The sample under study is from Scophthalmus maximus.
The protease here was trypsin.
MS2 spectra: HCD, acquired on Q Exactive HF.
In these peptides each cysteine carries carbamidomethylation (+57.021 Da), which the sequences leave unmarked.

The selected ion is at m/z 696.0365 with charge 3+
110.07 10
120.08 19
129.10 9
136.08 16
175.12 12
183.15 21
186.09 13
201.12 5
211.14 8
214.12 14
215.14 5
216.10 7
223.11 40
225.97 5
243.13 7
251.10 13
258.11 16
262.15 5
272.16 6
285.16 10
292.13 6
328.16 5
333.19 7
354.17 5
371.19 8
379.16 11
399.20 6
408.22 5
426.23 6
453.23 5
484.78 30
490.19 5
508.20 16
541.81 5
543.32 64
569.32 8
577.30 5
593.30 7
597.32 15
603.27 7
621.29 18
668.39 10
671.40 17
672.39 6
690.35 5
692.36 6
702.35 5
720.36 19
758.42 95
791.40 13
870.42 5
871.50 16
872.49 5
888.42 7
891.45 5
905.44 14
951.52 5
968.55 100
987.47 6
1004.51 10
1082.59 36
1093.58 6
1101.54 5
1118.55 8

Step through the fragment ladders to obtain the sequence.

Precursor neutral mass is 2085.088 Da (m/z 696.0365, charge state 3+).

y ions: C-terminus first, starting mass water plus a proton (19.018):
y1 175.12: +156.10 = R
y2 262.15: +87.03 = S
y3 333.19: +71.04 = A
y5 543.32: +210.13 = a mass that would fit L/I + P
y7 758.42: +215.10 = a mass that would fit N + T, or Q + S
y8 871.50: +113.08 = L/I
y9 968.55: +97.05 = P
y10 1082.59: +114.04 = N
From: last y ion; to: whole peptide (MH+); difference: 1003.50 = an open gap

b-ion series, N-terminus onward, starting at 1.007 (a proton):
b2 251.10: +250.09 = a mass that would fit S + Y
b3 379.16: +128.06 = Q
b4 508.20: +129.04 = E
b5 621.29: +113.09 = L/I
b6 720.36: +99.07 = V
b7 791.40: +71.04 = A
b8 905.44: +114.04 = N
b9 1004.51: +99.07 = V
b10 1118.55: +114.04 = N

Reading, N- to C-terminus: [gap 250.09]QELVANVNPL[gap 215.10][gap 210.13]ASR (unresolved stretches are given as masses). Mass does not tell L from I, so L stands for either.

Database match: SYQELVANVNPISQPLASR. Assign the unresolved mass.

Gap 250.09 -> SY (250.095)
Gap 215.10 -> SQ (215.091)
Gap 210.13 -> PL (210.137)
Calculated mass 2085.085 Da; observed 2085.088 Da.

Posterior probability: 0.99
Interpreted peaks:
ion	m/z
y1	175.12
y2	262.15
y3	333.19
y5	543.32
y5^2	272.16
y7	758.42
y8	871.50
y9	968.55
y9^2	484.78
y10	1082.59
y10^2	541.81
b2	251.10
b3	379.16
b4	508.20
b5	621.29
b6	720.36
b7	791.40
b8	905.44
b9	1004.51
b10	1118.55
y7-NH3^2	371.19
y9-NH3	951.52
b4-H2O	490.19
b5-H2O	603.27
b6-H2O	702.35
b8-NH3	888.42
b9-NH3	987.47
a2	223.11
a5	593.30
internal PI-CO	183.15
internal AN	186.09
internal IS	201.12
internal PI	211.14
internal NV	214.12
internal EL-CO	215.14
internal SQ	216.10
internal EL	243.13
internal QE	258.11
internal VAN	285.16
internal YQ	292.13
internal NVN	328.16
internal ANVN	399.20
internal PISQ	426.23
Y immonium	136.08